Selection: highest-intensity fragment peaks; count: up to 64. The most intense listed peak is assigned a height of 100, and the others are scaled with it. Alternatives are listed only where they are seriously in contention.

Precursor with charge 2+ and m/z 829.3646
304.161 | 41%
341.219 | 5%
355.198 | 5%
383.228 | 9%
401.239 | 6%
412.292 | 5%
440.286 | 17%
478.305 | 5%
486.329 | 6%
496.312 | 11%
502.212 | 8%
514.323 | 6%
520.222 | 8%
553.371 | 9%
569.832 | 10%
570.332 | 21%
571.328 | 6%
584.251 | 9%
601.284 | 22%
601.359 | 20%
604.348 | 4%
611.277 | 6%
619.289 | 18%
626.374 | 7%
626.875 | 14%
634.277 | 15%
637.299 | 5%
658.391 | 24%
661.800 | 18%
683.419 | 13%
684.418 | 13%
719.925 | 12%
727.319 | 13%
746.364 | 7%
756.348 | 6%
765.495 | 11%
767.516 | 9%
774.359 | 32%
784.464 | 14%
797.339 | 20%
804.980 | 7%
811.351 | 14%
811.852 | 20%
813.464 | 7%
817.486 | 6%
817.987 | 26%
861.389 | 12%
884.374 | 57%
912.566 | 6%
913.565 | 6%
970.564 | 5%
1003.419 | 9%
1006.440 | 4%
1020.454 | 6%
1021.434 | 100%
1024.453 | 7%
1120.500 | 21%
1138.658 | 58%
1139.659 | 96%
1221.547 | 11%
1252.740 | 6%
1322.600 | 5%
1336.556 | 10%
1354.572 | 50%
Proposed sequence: GFMTTVHSYTNDQ[Deamidated]R
Est. probability: 99%
Formula: C70H104N20O25S
Error: -3.4 ppm
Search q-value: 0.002
Order taken from the database: G1-F2, T10-D12, Q13-R14
Fragment ions:
y2	304.161
y8-H2O 2+	502.212
b5-H2O	520.222
y10 2+	611.277
b6-H2O	619.289
y5	634.277
b6	637.299
y11 2+	661.800
y12 2+	727.319
a7	746.364
b7-H2O	756.348
b7	774.359
y6	797.339
b8	861.389
y7	884.374
y8-H2O	1003.419
b9-H2O	1006.440
y8	1021.434
b9	1024.453
y9	1120.500
y10	1221.547
y11	1322.600
b12-H2O	1336.556
b12	1354.572

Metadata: Sample conditions: organism: acid mine drainage microbial community; material: biofilm; time: time point 0; setting: laboratory bioreactor, 40 °C, aerobic. Cleaved with trypsin. For these measurements the instrument was LTQ Orbitrap Velos and fragmentation was done by CID.